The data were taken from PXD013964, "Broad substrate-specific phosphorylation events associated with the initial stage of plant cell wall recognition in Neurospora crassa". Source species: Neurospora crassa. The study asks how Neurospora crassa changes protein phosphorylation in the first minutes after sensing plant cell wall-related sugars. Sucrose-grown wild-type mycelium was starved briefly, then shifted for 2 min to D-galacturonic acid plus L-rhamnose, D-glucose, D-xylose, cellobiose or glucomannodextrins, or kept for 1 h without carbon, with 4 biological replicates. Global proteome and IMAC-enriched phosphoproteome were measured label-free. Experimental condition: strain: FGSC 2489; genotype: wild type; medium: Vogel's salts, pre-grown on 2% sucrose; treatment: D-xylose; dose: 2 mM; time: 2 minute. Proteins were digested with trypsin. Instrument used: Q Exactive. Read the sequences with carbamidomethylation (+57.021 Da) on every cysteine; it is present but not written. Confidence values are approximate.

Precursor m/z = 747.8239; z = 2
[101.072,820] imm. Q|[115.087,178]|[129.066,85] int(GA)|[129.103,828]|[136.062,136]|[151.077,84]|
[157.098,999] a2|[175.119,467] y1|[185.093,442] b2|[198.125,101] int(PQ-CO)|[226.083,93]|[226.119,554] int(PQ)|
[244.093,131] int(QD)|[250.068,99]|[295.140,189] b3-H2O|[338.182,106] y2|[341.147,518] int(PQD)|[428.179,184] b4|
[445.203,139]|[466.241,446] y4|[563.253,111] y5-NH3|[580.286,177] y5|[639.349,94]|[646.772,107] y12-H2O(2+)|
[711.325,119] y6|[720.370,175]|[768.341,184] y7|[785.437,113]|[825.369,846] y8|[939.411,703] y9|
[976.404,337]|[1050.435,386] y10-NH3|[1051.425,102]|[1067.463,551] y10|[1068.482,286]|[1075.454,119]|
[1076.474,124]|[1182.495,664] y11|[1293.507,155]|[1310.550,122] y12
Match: SPQDQNGGMNGAYR (0.99)
Chemical formula: C59H91N21O23S
Explained intensity: 75%
Cleavages seen: 11 of 13
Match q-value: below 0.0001
Species: Neurospora crassa